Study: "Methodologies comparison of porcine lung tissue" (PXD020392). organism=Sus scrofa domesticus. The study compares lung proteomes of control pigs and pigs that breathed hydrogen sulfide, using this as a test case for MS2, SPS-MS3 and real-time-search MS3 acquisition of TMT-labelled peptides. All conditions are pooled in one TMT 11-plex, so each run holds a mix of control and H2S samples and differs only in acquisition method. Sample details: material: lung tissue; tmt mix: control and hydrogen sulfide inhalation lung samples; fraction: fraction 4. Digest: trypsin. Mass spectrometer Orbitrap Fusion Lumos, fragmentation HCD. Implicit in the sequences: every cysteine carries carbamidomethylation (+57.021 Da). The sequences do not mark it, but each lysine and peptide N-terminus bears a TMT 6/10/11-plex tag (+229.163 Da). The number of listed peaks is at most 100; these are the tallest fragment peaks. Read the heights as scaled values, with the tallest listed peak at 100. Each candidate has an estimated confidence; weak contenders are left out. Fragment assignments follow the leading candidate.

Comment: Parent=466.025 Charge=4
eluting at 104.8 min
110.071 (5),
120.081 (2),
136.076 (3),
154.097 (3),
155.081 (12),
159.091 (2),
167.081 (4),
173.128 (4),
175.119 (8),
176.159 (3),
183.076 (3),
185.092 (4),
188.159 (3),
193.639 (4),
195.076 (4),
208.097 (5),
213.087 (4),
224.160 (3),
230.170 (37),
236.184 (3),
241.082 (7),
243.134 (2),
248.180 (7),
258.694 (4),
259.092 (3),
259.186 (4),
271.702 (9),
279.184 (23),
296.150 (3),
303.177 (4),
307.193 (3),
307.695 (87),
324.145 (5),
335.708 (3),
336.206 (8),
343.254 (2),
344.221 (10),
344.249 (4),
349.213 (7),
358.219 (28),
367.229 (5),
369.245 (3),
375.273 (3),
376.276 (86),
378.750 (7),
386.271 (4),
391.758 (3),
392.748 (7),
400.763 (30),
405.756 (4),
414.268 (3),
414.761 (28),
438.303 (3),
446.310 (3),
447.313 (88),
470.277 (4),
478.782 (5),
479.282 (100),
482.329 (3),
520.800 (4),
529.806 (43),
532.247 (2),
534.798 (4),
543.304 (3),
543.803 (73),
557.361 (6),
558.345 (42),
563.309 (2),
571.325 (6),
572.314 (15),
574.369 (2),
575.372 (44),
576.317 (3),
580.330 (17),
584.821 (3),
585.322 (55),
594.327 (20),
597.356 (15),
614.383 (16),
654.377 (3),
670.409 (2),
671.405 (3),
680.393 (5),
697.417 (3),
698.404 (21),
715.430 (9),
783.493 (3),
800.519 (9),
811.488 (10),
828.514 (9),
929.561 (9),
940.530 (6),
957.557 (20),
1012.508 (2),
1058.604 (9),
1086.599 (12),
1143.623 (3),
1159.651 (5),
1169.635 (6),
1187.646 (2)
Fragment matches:
  376.276 y1
  447.313 y2
  224.160 y2++
  575.372 y3
  386.271 b1
  193.639 b1++
  614.383 b3
  307.695 b3++
  715.430 b4
  358.219 b4++
  828.514 b5
  414.761 b5++
  957.557 b6
  479.282 b6++
  1086.599 b7
  543.803 b7++
  1187.646 b8
  594.327 b8++
  557.361 y3-H2O
  558.345 y3-NH3
  482.329 b2-NH3
  597.356 b3-NH3
  697.417 b4-H2O
  698.404 b4-NH3
  349.213 b4-H2O++
  811.488 b5-NH3
  405.756 b5-H2O++
  940.530 b6-NH3
  470.277 b6-H2O++
  534.798 b7-H2O++
  1169.635 b8-H2O
  585.322 b8-H2O++
  800.519 a5
  929.561 a6
  1058.604 a7
  1159.651 a8
  241.082 int. EE-H2O
  243.134 int. LE
  259.092 int. EE
  230.170 cleaved tag
First choice: RLDTLEETVQAK [0.99]
Formula: C75[13C]8H143N19[15N]2O26
Calculated monoisotopic mass: 1860.0722 Da
Bonds covered: 10 of 11
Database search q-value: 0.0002
Measured neutral mass: 1860.071 Da
Order taken from the database: L2-D3